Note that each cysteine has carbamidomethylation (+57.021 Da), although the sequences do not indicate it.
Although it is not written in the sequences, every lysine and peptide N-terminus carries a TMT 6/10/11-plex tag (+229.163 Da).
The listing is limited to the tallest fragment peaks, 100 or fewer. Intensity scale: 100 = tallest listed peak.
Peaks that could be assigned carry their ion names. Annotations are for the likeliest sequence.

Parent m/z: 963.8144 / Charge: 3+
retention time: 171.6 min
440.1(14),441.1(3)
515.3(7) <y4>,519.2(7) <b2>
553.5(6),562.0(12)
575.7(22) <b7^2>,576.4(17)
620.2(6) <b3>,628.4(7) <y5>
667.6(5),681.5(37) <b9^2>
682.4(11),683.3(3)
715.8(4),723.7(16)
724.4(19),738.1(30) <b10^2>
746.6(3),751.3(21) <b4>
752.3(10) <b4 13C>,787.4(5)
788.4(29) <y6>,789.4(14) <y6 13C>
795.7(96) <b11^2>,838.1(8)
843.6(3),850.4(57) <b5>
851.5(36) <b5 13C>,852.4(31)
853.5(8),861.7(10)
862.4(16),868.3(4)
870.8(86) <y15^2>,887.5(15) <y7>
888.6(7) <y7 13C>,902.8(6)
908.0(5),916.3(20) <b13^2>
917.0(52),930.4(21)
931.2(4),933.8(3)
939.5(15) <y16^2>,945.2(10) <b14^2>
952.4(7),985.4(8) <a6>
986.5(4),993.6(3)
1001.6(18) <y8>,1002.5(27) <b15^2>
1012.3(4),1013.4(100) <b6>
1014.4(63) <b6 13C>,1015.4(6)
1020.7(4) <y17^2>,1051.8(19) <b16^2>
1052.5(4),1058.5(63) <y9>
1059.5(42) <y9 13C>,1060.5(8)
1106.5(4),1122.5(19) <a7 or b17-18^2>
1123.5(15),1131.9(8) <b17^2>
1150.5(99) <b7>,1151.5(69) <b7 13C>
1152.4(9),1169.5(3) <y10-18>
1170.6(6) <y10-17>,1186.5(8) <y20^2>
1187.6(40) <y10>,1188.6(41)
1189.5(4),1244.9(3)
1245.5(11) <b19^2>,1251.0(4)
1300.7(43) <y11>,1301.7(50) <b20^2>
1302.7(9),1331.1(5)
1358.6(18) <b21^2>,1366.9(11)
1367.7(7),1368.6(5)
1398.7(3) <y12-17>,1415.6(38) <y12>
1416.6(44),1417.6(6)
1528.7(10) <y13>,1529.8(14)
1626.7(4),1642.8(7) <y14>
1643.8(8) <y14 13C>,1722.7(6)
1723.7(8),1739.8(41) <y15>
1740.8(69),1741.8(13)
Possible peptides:
* CETMVYHPNIDLEGNVCLNILR, probability 99%
Mods: only the fixed ones
Formula: C121[13C]4H202N33[15N]O38S3
Precursor mass error: +1.0 ppm
Cleavages seen: 20 of 21
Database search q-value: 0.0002
Measured neutral mass: 2888.421 Da
Stretches of unproven order: C1-E2

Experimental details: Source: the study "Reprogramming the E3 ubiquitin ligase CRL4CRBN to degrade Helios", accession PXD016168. The specimen is from Homo sapiens. Sample conditions: run type: fraction series; strain: Jurkat; material: cells; health: T-cell acute lymphoblastic leukemia cell line; time: 4 hours; tmt channels: vehicle (DMSO) x3, ALV1 1 µM, ALV2 1 µM; fraction: 1. The protease here was trypsin. MS/MS on Orbitrap Fusion Lumos, fragmentation by CID. MS2 resolution: low (0.5 m/z tolerance).